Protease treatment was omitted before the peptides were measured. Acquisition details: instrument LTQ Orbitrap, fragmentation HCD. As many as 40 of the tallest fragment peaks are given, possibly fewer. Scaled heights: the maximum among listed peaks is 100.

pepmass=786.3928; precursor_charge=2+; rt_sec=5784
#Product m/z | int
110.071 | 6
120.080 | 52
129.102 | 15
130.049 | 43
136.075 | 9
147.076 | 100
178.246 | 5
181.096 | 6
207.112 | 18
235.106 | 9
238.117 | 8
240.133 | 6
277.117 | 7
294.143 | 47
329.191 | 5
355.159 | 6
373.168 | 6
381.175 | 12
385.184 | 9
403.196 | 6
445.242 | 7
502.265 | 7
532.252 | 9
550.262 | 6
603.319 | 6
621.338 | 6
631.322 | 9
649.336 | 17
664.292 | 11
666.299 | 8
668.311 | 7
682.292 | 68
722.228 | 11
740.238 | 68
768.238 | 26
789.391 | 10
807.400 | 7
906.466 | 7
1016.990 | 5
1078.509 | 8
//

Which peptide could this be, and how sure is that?
FGPTFVSAVDGLSFQ
Estimated probability: 99%

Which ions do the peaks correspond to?
imm. F 120.080
y1-17 130.049
y1 147.076
int SF-28 207.112
int SF 235.106
y2-17 277.117
y2 294.143
int SAVD 373.168
y3 381.175
b4-18 385.184
b4 403.196
int PTFV 445.242
b5-18 532.252
b5 550.262
a6 621.338
b6-18 631.322
b6 649.336
y6 666.299
b8-18 789.391
b8 807.400
b9 906.466
b11 1078.509

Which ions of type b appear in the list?
b4, b5, b6, b8, b9 and b11.

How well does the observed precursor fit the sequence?
The mass error is +2.7 ppm, as the calculated m/z is 786.3907.

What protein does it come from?
HLA class II histocompatibility antigen, DM alpha chain (HLA-DMA, P28067), residues 171 to 185.